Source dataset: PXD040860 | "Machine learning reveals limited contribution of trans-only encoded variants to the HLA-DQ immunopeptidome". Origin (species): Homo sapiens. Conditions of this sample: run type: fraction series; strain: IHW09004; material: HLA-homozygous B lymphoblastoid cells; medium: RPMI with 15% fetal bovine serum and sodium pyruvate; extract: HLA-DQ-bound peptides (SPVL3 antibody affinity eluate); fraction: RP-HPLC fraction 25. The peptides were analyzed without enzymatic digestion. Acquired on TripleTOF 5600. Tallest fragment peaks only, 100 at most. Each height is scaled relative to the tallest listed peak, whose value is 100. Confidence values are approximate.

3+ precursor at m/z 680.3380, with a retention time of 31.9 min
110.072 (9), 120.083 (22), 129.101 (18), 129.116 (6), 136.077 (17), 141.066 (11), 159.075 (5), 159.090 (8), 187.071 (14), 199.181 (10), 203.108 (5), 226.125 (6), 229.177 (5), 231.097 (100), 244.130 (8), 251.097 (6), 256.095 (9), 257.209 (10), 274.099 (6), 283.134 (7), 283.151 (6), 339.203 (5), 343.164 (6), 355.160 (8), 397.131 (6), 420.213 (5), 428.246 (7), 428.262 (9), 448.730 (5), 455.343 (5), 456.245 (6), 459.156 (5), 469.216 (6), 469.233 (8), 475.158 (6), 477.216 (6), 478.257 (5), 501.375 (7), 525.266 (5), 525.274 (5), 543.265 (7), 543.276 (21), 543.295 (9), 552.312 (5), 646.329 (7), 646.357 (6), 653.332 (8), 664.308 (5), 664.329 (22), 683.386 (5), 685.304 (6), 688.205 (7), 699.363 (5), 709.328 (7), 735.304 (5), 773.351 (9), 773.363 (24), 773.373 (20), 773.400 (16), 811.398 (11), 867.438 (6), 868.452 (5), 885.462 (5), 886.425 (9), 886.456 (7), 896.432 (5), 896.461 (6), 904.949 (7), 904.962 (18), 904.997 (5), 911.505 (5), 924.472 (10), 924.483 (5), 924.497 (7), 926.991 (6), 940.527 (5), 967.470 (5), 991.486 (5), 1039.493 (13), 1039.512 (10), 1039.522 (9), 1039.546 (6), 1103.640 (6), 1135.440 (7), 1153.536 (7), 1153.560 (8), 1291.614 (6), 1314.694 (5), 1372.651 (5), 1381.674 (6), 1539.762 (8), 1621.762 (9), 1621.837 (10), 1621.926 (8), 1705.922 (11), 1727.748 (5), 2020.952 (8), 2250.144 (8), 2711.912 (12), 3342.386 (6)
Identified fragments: 231.097 y2; 773.363 y7; 886.456 y8; 926.991 y16 2+; 991.486 y17 2+; 187.071 b2; 274.099 b3; 664.329 b6; 811.398 b7; 924.483 b8; 1039.512 b9; 1153.560 b10; 1381.674 b12; 904.962 b16 2+; 868.452 y8-H2O; 256.095 b3-H2O; 355.160 b4-H2O; 646.329 b6-H2O; 896.432 b16-NH3 2+; 159.075 a2; 343.164 internal LDN; 428.246 internal KLGE; 456.245 internal LDNL; 552.312 internal KYFL; 120.083 imm F; 136.077 imm Y
Leading candidate: GESVKYFLDNLDKLGEPD (prob. 0.99)
Chemical formula: C91H139N21O32
Error: +1.3 ppm
Bonds covered: 11 of 17
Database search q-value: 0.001
Protein: Guanine nucleotide-binding protein subunit alpha-13 (GNA13, Q14344)
Location: 171-188